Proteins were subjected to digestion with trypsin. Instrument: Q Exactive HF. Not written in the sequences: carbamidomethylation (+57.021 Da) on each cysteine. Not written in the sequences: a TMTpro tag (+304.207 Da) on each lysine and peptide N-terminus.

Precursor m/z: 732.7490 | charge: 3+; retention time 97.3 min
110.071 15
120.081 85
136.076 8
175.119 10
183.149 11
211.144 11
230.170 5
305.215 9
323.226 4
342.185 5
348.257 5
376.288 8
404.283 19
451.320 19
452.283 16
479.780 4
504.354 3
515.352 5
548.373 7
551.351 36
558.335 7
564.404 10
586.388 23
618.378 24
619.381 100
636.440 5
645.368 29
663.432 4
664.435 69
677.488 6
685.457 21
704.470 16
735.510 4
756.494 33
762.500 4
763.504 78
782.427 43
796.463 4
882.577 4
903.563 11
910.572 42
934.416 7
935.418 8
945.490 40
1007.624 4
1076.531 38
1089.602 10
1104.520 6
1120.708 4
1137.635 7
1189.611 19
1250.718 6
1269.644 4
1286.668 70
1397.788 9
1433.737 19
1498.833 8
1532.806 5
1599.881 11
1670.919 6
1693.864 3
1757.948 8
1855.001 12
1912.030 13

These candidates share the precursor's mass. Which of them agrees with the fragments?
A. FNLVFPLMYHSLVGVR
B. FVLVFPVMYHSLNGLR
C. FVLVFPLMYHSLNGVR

Choice C, FVLVFPLMYHSLNGVR. Matched fragment ions of the b and y series: 2 for A, 11 for B and 17 for C.

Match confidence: very strong
What each peak is: immonium F (120.081), b4 (763.504), y11 (1286.668), b3 (664.435), y7 (782.427), b5 (910.572), y8 (945.490), y9 (1076.531), b2 (551.351), y6 (645.368), y10 (1189.611), y12 (1433.737), b1 (452.283), immonium H (110.071), int. PL (211.144), int. PL-CO (183.149), y1 (175.119), tag ion (305.215), immonium Y (136.076), y5 (558.335), y13 (1532.806), int. PLM (342.185), a3 (636.440), a4 (735.510), a5 (882.577), y11-NH3 (1269.644), b7 (1120.708), b6 (1007.624)